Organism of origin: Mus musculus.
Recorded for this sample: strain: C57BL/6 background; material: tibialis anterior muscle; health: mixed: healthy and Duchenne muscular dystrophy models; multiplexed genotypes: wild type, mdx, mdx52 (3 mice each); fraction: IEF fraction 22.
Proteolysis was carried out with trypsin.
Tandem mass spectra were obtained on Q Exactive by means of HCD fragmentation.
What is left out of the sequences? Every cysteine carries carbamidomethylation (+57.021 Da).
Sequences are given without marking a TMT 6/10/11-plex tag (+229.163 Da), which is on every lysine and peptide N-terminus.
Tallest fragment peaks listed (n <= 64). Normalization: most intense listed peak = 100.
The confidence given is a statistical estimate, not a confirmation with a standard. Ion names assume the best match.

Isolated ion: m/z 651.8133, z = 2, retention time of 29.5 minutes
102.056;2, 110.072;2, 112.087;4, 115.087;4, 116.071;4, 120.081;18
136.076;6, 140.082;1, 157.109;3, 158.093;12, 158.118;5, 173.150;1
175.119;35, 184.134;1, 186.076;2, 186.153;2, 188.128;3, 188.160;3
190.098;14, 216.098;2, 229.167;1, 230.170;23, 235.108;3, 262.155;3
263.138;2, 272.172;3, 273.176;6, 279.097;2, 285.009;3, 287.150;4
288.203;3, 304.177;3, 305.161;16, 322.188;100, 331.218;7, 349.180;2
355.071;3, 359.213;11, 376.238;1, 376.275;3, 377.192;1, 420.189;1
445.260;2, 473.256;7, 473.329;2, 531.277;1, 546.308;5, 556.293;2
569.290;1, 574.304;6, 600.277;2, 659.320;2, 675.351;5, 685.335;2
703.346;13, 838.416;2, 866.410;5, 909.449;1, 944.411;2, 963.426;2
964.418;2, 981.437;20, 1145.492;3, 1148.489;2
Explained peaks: 102.056 imm(E), 112.087 imm(R-NH3), 120.081 imm(F), 136.076 imm(Y), 157.109 y1-H2O+, 158.093 y1-NH3+, 175.119 y1+, 216.098 int(NT), 230.170 cleaved tag, 279.097 int(YN(deam)), 304.177 y2-H2O+, 305.161 y2-NH3+, 322.188 y2+, 331.218 a1+, 359.213 b1+, 420.189 y3-NH3+, 445.260 a2+, 473.256 b2+, 546.308 a3+, 556.293 b3-H2O+, 574.304 b3+, 600.277 y4+, 675.351 a4+, 685.335 b4-H2O+, 703.346 b4+, 838.416 a5+, 866.410 b5+, 944.411 y7+, 963.426 b6-H2O+, 964.418 b6-NH3+, 981.437 b6+
Candidates:
#1 ENTEYN(deam)FR (firm, 99%)
Elemental formula: C54[13C]4H84N13[15N]O20
Monoisotopic mass: 1301.6091 Da
Error: +2.3 ppm
Share of listed intensity explained: 78%
Cleavages seen: 7 of 7
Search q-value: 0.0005
Species: Mus musculus
Precursor neutral mass: 1301.612 Da
Stretches of unproven order: none